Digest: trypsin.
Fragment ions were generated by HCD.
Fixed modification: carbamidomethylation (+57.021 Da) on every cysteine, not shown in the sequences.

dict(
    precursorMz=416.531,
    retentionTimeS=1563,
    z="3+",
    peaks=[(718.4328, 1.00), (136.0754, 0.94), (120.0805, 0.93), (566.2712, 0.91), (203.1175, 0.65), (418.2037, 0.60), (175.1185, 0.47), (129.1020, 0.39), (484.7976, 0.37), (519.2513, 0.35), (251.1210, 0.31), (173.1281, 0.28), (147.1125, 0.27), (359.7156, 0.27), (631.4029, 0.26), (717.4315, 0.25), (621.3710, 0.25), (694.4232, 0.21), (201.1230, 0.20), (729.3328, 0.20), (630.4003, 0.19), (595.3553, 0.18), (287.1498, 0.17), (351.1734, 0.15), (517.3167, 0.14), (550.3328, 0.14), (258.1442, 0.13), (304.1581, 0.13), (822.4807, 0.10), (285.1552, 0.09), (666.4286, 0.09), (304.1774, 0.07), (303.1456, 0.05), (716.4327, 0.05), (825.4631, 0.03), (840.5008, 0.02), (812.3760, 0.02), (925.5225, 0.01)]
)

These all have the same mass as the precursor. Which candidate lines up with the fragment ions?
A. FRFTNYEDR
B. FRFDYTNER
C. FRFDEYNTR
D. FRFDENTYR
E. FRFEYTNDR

Answer: B

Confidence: 99%
Peak labels: 120.0805 (F immonium), 136.0754 (Y immonium), 175.1185 (y1), 251.1210 (y4-H2O++), 287.1498 (b2-NH3), 304.1581 (y2), 304.1774 (b2), 418.2037 (y3), 519.2513 (y4), 566.2712 (b4), 729.3328 (b5), 812.3760 (b6-H2O)